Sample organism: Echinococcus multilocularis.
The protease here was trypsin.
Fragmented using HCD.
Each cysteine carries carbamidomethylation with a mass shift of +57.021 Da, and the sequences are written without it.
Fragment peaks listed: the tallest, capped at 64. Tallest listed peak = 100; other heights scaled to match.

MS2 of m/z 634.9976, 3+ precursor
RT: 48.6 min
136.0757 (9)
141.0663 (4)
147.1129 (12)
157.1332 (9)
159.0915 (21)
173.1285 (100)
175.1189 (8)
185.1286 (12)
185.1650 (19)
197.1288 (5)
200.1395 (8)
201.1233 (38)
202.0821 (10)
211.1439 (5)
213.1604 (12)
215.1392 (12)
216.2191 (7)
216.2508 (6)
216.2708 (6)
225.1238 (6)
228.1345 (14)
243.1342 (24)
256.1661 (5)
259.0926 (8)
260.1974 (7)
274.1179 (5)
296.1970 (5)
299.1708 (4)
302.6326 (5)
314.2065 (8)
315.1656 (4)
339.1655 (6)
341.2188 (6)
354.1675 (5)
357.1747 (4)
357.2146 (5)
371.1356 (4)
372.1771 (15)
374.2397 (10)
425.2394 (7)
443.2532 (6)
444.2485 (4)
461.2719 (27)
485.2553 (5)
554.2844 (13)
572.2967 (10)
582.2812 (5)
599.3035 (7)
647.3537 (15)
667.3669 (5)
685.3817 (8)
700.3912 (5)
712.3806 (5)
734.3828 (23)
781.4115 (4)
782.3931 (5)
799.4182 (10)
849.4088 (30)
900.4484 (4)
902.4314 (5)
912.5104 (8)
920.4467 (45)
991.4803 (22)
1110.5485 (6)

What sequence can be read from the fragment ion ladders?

The precursor at m/z 634.9976, charge 3+, has a neutral mass of 1901.971 Da.

y ladder, starting at 19.018 for water plus a proton, read from the C-terminus:
y1 147.1129: +128.0951 = K
y2 260.1974: +113.0845 = L/I
y3 374.2397: +114.0423 = N
y4 461.2719: +87.0322 = S
y5 647.3537: +186.0818 = W
y6 734.3828: +87.0291 = S
y7 849.4088: +115.0260 = D
y8 920.4467: +71.0379 = A
y9 991.4803: +71.0336 = A
From the last y ion to the intact peptide (MH+): 911.50 = a gap, left open

b series, N-terminal end first, starting from the mass of a proton (1.007):
b2 201.1233: +200.1160 = a gap consistent with L/I + S, or T + V
b3 314.2065: +113.0832 = L/I
b4 443.2532: +129.0467 = E
b5 572.2967: +129.0435 = E
b6 685.3817: +113.0850 = L/I
b7 799.4182: +114.0365 = N
b8 912.5104: +113.0922 = L/I

These steps get as far as <gap 200.1160>LEELNLAADSWSNLK, leaving the gaps open. Mass does not tell L from I, so L stands for either.

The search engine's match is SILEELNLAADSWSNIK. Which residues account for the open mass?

200.1160 Da is SI, whose residues add up to 200.116.
Total: 1901.973 Da calculated, 1901.971 Da from the precursor.

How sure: 99%
Assigned peaks:
147.1129	y(1)
157.1332	LA-CO internal
159.0915	immonium W
173.1285	a(2)
185.1286	LA internal
200.1395	LN-CO internal
201.1233	b(2)
202.0821	SN internal
215.1392	LE-CO internal
225.1238	LE-H2O internal
228.1345	LN internal
243.1342	LE internal
256.1661	LAA internal
259.0926	EE internal
260.1974	y(2)
274.1179	SW internal
296.1970	b(3)-H2O
299.1708	NLA internal
314.2065	b(3)
315.1656	SNI internal
339.1655	ELN-H2O internal
341.2188	LNL internal
354.1675	LEE-H2O internal
357.1747	ELN internal
357.2146	y(3)-NH3
372.1771	LEE internal
374.2397	y(3)
425.2394	b(4)-H2O
443.2532	b(4)
444.2485	y(4)-NH3
461.2719	y(4)
554.2844	b(5)-H2O
572.2967	b(5)
647.3537	y(5)
667.3669	b(6)-H2O
685.3817	b(6)
734.3828	y(6)
781.4115	b(7)-H2O
782.3931	b(7)-NH3
799.4182	b(7)
849.4088	y(7)
902.4314	y(8)-H2O
912.5104	b(8)
920.4467	y(8)
991.4803	y(9)